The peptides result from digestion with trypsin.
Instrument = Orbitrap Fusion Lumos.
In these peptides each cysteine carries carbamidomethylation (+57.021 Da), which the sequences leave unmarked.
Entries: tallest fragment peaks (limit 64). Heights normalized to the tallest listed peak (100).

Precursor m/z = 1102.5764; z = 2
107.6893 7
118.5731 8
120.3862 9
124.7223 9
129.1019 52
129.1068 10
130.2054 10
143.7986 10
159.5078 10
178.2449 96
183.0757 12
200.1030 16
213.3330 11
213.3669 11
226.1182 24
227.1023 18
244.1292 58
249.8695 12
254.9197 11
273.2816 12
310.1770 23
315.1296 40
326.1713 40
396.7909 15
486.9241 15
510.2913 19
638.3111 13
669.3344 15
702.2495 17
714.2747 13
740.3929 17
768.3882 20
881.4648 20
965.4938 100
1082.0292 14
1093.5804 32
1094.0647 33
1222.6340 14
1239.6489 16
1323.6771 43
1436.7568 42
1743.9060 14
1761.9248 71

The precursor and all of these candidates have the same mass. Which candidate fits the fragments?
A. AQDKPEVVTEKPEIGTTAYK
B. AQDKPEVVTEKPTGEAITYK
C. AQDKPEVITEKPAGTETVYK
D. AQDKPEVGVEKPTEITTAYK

Result: C, AQDKPEVITEKPAGTETVYK.

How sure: 99%
Peak labels: 129.10 is y1-H2O | 183.08 is b2-NH3 | 200.10 is b2 | 226.12 is int(PAG) | 227.10 is int(PE) | 244.13 is int(DK) | 310.18 is y2 | 315.13 is b3 | 326.17 is int(PEV) | 510.29 is y4 | 740.39 is y6 | 768.39 is b7 | 881.46 is b8 | 965.49 is y9 | 1093.58 is y10 | 1094.06 is precursor-NH3++ | 1222.63 is y11 | 1239.65 is b11 | 1323.68 is y12 | 1436.76 is y13 | 1743.91 is y16-H2O | 1761.92 is y16